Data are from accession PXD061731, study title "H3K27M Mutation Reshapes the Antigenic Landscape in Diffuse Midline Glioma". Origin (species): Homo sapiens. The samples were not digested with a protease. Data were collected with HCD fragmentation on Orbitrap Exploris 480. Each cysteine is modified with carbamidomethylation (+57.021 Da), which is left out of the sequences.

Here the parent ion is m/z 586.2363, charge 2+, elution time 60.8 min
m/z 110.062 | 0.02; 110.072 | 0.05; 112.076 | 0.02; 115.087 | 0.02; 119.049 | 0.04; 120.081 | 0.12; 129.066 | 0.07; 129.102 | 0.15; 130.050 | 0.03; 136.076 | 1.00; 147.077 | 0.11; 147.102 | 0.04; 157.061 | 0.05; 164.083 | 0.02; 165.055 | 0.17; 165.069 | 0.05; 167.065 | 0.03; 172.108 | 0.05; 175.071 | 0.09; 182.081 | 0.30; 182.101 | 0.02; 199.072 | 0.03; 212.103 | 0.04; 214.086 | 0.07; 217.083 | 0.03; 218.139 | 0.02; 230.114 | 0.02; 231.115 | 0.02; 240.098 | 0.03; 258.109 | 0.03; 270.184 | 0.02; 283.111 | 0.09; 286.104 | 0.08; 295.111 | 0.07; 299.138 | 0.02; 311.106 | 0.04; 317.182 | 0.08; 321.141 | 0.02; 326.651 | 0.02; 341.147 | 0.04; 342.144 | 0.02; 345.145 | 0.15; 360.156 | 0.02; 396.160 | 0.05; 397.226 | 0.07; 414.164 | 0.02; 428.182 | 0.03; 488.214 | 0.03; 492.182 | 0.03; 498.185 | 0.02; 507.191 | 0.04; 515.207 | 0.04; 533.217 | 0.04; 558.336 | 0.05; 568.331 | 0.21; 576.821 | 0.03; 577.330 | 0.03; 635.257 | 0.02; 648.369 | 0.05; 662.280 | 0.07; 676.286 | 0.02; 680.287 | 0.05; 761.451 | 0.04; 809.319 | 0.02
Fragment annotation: imm(Y) (136.076) | y(1)+ (182.081) | y(2)+ (345.145) | imm(F) (120.081) | a(2)+ (147.077) | internal-M[Oxidation]Y-CO (283.111) | b(2)+ (175.071) | b(3)-H2O+ (286.104) | internal-FM[Oxidation] (295.111) | b(6)-H2O+ (662.280) | b(6)+ (680.287) | internal-TFM[Oxidation] (396.160) | b(2)-H2O+ (157.061) | internal-M[Oxidation]Y (311.106) | b(5)-H2O+ (515.207) | b(5)+ (533.217) | internal-QT-H2O (212.103) | y(3)+ (492.182) | internal-EQ (258.109) | internal-EQ-H2O (240.098) | y(3)-CH4SO+ (428.182) | internal-SE-H2O (199.072) | internal-SE (217.083) | b(4)-H2O+ (414.164) | internal-QT (230.114) | b(7)-H2O+ (809.319)
Top candidate: SSEQTFM[Oxidation]YY [99%]
Modifications: oxidation on M7
Calculated monoisotopic mass: 1170.4539 Da
Precursor error: +3.5 ppm
Bonds covered: 5 of 8
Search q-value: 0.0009
Protein's organism: Homo sapiens
Stretches of unproven order: E3-T5